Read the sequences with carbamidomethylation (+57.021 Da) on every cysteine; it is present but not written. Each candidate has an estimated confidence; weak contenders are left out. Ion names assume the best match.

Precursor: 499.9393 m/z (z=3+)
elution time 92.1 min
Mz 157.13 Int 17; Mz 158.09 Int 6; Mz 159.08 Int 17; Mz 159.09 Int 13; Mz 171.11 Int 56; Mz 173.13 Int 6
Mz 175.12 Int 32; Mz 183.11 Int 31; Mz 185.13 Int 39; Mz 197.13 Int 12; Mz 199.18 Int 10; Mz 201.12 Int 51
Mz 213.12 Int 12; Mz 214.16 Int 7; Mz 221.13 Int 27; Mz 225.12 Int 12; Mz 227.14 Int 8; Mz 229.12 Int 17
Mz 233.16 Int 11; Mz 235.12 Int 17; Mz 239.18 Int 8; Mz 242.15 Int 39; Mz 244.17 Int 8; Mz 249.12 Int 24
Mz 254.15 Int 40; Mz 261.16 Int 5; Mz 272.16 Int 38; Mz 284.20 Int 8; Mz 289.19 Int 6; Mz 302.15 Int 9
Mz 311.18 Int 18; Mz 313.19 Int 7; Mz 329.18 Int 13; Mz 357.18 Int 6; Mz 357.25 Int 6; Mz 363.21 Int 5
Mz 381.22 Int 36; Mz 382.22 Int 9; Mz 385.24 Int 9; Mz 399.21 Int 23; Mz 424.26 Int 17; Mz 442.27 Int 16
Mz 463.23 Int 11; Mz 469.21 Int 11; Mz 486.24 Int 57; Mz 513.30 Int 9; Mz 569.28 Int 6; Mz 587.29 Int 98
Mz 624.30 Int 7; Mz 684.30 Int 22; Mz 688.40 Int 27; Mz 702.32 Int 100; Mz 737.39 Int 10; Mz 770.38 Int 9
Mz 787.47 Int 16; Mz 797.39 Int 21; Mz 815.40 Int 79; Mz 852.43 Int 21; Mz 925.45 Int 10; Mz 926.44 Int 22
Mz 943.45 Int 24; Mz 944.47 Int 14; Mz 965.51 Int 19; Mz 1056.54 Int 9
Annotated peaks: {"internal AL-CO": 157.13, "y1-NH3": 158.09, "internal SA": 159.08, "b2": 171.11, "internal IS-CO": 173.13, "y1": 175.12, "internal IS-H2O": 183.11, "internal AL": 185.13, "internal IS": 201.12, "internal LQ-CO": 214.16, "internal LD": 229.12, "internal LQ": 242.15, "internal ISA-H2O": 254.15, "internal ISA": 272.16, "b3": 284.20, "internal ALQ": 313.19, "internal QLD": 357.18, "internal LISA": 385.24, "y3": 399.21, "b5-H2O": 424.26, "b5": 442.27, "y8-H2O++": 463.23, "y4-NH3": 469.21, "y4": 486.24, "y5-H2O": 569.28, "y5": 587.29, "y6-H2O": 684.30, "y6": 702.32, "y7-H2O": 797.39, "y7": 815.40, "y8-H2O": 925.45, "y8-NH3": 926.44, "y8": 943.45, "y9": 1056.54}
ID: GLISALQLDTSAH(ox)R (favoured)

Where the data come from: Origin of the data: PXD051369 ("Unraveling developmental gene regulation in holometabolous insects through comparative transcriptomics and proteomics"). The material is from Bombyx mori. Recorded for this sample: material: whole animal; time: egg, freshly laid (white); stage: egg. Peptides were produced with trypsin as the protease. Instrument and fragmentation method: Orbitrap Exploris 480, HCD.